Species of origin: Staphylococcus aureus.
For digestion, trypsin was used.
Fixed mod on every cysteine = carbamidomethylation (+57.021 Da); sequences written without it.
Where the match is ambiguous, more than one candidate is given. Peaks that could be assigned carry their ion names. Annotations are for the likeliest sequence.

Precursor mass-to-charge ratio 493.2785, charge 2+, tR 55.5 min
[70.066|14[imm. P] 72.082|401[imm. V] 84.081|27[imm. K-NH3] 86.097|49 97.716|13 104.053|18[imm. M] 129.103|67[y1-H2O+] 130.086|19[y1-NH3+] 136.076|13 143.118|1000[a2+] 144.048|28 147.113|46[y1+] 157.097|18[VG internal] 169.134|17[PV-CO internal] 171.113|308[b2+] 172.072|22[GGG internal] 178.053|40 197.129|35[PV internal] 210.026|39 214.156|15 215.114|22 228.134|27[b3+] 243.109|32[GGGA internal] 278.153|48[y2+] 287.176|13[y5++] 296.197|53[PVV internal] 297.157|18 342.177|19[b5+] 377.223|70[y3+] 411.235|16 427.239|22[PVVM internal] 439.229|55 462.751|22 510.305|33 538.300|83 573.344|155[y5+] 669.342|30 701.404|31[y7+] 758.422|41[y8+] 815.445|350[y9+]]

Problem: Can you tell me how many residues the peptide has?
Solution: 11 residues.

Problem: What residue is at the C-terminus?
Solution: That is lysine (K).

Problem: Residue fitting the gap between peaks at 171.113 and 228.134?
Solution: The gap comes to 57.021. The residue that fits is glycine (G), residue mass 57.021.

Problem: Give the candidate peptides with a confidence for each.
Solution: AVGGGAPVVMK
Estimated probability: 99%